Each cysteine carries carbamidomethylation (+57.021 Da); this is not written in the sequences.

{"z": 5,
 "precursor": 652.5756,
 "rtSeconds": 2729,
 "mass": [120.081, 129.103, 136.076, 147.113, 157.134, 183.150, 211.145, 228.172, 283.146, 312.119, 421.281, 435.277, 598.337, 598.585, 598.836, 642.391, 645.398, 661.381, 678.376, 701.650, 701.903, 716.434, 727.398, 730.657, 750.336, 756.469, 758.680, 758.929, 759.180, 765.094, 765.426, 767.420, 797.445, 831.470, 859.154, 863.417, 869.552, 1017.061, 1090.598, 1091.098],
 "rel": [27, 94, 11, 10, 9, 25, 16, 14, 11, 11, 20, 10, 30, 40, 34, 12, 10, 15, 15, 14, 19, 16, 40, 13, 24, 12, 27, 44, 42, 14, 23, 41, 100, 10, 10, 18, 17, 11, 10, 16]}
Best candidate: VKIDTKAIPLFGNSLKPDSLRFQLETSLK (prob. 0.90)
Mass error: +0.9 ppm | Matched intensity: 54% | Bonds covered: 11 of 28 | Taxon: Homo sapiens | Measured neutral mass: 3257.842 Da | Order not fixed by the main ion series: V1-K2, I3-A7, N13-L15, P17-D18, S19-L28
Fragment annotation: 120.081 is imm(F), 129.103 is y1-H2O, 147.113 is y1, 211.145 is b2-NH3, 228.172 is b2, 435.277 is b8++, 642.391 is b12++, 661.381 is y11++, 678.376 is y18+++, 727.398 is y19+++, 756.469 is b7, 765.094 is y20+++, 765.426 is y20+++ 13C, 767.420 is y13++, 797.445 is y21+++, 831.470 is y14++, 869.552 is b8, 1017.061 is y18++, 1090.598 is y19++, 1091.098 is y19++ 13C

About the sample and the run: Origin (species): Homo sapiens. The digestion used trypsin. Spectra were acquired by HCD fragmentation.